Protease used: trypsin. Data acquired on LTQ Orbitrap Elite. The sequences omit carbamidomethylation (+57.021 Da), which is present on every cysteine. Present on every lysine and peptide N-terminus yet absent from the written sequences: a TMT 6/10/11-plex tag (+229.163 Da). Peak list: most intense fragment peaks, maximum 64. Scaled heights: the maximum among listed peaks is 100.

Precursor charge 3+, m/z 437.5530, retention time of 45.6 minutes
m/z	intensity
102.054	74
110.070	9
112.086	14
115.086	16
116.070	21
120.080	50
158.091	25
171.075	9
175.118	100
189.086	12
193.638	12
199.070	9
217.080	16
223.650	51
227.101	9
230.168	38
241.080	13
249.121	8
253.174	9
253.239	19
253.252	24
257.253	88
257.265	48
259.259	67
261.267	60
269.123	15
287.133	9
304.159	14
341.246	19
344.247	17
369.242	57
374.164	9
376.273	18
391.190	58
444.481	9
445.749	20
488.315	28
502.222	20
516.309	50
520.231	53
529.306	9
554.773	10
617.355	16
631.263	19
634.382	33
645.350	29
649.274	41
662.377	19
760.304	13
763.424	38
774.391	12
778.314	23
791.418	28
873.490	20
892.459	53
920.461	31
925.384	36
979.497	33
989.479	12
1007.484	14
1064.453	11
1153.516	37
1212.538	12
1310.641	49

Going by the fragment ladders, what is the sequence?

Precursor m/z 437.5530, charge 3+, neutral mass 1309.637 Da.

y series, read from the C-terminus, starting from water plus a proton (19.018):
y1 175.118: +156.100 = R
y2 304.159: +129.041 = E
y3 391.190: +87.031 = S
y4 520.231: +129.041 = E
y5 649.274: +129.043 = E
y6 778.314: +129.040 = E
y7 925.384: +147.070 = F
End of the y ladder to MH+: 385.26 = R with the terminal +229.16

b series, read from the N-terminus, starting from a proton (1.007):
b? 662.377: +661.370 = unidentified residues
b? 791.418: +129.041 = E
b? 920.461: +129.043 = E
b? 1007.484: +87.023 = S
(MH+ - H2O) less the final b ion: 285.15 = perhaps E + R, or V + W (order unknown)

The matching peptide is RFEEESER; 1309.647 Da is its calculated mass.

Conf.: 0.99
Peak identities: 102.054 immonium E | 112.086 immonium R-NH3 | 120.080 immonium F | 158.091 y1-NH3 | 175.118 y1 | 193.638 b1^2+ | 230.168 tag ion | 287.133 y2-NH3 | 304.159 y2 | 374.164 y3-NH3 | 391.190 y3 | 502.222 y4-H2O | 516.309 b2-NH3 | 520.231 y4 | 631.263 y5-H2O | 634.382 a3 | 645.350 b3-NH3 | 649.274 y5 | 662.377 b3 | 760.304 y6-H2O | 763.424 a4 | 774.391 b4-NH3 | 778.314 y6 | 791.418 b4 | 920.461 b5 | 925.384 y7 | 979.497 a6 | 989.479 b6-H2O | 1007.484 b6 | 1310.641 prec